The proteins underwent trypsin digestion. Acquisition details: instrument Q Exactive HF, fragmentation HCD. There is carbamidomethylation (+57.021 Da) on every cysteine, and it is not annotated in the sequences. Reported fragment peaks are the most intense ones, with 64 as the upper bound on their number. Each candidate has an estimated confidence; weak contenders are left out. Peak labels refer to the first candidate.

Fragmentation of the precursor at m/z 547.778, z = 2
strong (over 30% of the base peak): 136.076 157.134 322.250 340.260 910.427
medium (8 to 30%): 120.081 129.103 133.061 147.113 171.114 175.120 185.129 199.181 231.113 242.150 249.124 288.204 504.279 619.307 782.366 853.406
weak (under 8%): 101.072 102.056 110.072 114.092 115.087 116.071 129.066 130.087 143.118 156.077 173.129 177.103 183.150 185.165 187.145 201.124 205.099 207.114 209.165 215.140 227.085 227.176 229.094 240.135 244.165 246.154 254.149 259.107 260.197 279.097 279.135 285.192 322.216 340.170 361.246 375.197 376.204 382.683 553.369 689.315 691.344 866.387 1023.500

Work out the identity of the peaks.
175.120 y1 +R, 288.204 y2 +I, 504.279 y4 +SE, 619.307 y5 +D, 782.366 y6 +Y, 853.406 y7 +A, 910.427 y8 +G, 185.129 b2 +AL, 242.150 b3 +G, 382.683 y6-H2O²⁺, 157.134 a2, 101.072 int. GA-CO, 129.066 int. GA, 143.118 int. LG-CO, 171.114 int. LG, 279.097 int. YD, 102.056 E immonium, 136.076 Y immonium

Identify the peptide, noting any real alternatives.
ALGAYDSEIR
Estimated confidence: 0.99